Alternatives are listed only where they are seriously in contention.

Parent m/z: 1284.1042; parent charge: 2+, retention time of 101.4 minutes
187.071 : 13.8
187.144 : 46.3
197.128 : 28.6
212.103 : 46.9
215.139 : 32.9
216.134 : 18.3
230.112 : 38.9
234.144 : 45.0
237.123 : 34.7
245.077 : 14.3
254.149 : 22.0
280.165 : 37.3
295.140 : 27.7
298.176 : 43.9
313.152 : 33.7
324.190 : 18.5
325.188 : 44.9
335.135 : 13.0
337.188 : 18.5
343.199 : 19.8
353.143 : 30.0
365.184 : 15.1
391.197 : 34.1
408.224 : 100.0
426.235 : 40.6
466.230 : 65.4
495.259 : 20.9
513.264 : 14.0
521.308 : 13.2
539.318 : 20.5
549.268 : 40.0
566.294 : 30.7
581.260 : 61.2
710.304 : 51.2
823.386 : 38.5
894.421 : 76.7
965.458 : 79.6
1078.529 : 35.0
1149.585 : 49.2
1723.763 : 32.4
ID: GATITISAEGSDEADALAALEDTMSK
Probability: 99%
Close rivals: none
Formula: C105H175N27O45S
Theoretical neutral mass: 2566.1956 Da
Explained intensity: 63%
Cleavages seen: 13 of 25
Protein: Phosphocarrier protein HPr (ptsH, O69250)
Order not fixed by the main ion series: G1-T3, T5-E9, G10-D15, S25-K26
Peaks accounted for:
187.071 : 13.8 "internal EG"
187.144 : 46.3 "internal TI-CO"
197.128 : 28.6 "internal TI-H2O"
212.103 : 46.9 "b3-H2O"
215.139 : 32.9 "internal TI"
216.134 : 18.3 "y2-H2O"
230.112 : 38.9 "b3"
234.144 : 45.0 "y2"
237.123 : 34.7 "unassigned"
245.077 : 14.3 "internal DE"
254.149 : 22.0 "unassigned"
280.165 : 37.3 "unassigned"
295.140 : 27.7 "unassigned"
298.176 : 43.9 "unassigned"
313.152 : 33.7 "unassigned"
324.190 : 18.5 "unassigned"
325.188 : 44.9 "b4-H2O"
335.135 : 13.0 "unassigned"
337.188 : 18.5 "unassigned"
343.199 : 19.8 "b4"
353.143 : 30.0 "unassigned"
365.184 : 15.1 "y3"
391.197 : 34.1 "unassigned"
408.224 : 100.0 "unassigned"
426.235 : 40.6 "b5-H2O"
466.230 : 65.4 "y4"
495.259 : 20.9 "unassigned"
513.264 : 14.0 "unassigned"
521.308 : 13.2 "unassigned"
539.318 : 20.5 "b6-H2O"
549.268 : 40.0 "unassigned"
566.294 : 30.7 "unassigned"
581.260 : 61.2 "y5"
710.304 : 51.2 "y6"
823.386 : 38.5 "y7"
894.421 : 76.7 "y8"
965.458 : 79.6 "y9"
1078.529 : 35.0 "y10"
1149.585 : 49.2 "y11"
1723.763 : 32.4 "y17"

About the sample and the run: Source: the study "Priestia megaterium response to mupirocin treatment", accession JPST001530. The sample was obtained from Priestia megaterium NBRC 15308 = ATCC 14581. Sample details: strain: NBRC 15308 (ATCC 14581). Peptides were produced with trypsin as the protease. Instrument = Q Exactive.